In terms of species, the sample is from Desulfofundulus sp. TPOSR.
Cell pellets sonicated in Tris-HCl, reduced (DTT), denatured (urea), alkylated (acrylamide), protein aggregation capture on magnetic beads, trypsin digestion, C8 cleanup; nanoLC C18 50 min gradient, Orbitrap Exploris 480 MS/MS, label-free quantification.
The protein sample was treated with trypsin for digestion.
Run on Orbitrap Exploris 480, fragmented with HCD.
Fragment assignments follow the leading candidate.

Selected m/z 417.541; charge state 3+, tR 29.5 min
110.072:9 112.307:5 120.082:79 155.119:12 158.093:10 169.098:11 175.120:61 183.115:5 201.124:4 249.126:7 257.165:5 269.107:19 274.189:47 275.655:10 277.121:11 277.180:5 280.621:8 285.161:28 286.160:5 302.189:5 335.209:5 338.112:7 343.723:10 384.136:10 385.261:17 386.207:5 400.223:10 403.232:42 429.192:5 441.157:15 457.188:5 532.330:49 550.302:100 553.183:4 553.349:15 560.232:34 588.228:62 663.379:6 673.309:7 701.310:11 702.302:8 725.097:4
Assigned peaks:
m/z 175.12: y1 +R
m/z 274.19: y2 +V
m/z 403.23: y3 +E
m/z 550.30: y4 +F
m/z 275.66: y4(2+)
m/z 663.38: y5 +L
m/z 269.11: b2 +MH
m/z 384.14: b3 +D
m/z 441.16: b4 +G
m/z 588.23: b5 +F
m/z 701.31: b6 +L
m/z 158.09: y1-17
m/z 257.17: y2-17
m/z 386.21: y3-17
m/z 560.23: a5
m/z 249.13: internal FE-28
m/z 277.12: internal FE
m/z 457.19: internal HDGF
m/z 110.07: imm(H)
m/z 120.08: imm(F)
Best candidate: MHDGFLFEVR, probability 50%; alternatively MHDGFIFEVR, probability 50%
The I/L forms fit the peaks equally well.
Measured neutral mass: 1249.601 Da